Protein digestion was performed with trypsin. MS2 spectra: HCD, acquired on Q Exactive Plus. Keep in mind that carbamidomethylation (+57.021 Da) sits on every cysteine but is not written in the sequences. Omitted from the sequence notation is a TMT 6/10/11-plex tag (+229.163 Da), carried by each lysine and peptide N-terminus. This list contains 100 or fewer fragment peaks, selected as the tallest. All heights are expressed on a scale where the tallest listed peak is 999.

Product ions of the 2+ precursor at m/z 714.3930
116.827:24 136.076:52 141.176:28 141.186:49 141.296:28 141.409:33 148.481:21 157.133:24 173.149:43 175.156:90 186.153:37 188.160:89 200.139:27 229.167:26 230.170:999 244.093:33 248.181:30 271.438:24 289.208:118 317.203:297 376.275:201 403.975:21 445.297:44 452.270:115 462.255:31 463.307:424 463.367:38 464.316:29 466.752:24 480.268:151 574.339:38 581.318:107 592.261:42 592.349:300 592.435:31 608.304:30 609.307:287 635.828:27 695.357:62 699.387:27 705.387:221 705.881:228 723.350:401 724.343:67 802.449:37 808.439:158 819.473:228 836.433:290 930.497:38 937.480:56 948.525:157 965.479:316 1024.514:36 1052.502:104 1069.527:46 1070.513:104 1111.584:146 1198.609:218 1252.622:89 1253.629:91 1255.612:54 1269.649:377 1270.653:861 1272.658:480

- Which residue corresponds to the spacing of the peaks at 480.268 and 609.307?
  Taking the difference yields 129.039, in agreement with glutamate (E), residue mass 129.043.

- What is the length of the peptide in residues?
  A total of 8 residues.

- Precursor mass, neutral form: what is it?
  The value is 1426.771 Da, the product of (m/z − 1.00728) and 2.

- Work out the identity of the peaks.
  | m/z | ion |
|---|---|
| 136.076 | imm. Y |
| 230.170 | intact tag |
| 244.093 | internal-EN |
| 289.208 | a1 |
| 317.203 | b1 |
| 376.275 | y1 |
| 445.297 | y2-H2O |
| 452.270 | a2 |
| 462.255 | b2-H2O |
| 463.307 | y2 |
| 480.268 | b2 |
| 574.339 | y3-H2O |
| 581.318 | a3 |
| 592.349 | y3 |
| 609.307 | b3 |
| 695.357 | a4 |
| 705.387 | precursor-H2O^2 |
| 705.881 | precursor-NH3^2 |
| 723.350 | b4 |
| 802.449 | y5-NH3 |
| 808.439 | a5 |
| 819.473 | y5 |
| 836.433 | b5 |
| 930.497 | y6-H2O |
| 937.480 | a6 |
| 948.525 | y6 |
| 965.479 | b6 |
| 1024.514 | a7 |
| 1052.502 | b7 |
| 1111.584 | y7 |

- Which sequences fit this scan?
  SYENIESK, very strong, 99%

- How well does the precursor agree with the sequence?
  Theoretical m/z 714.3928; mass error +0.3 ppm.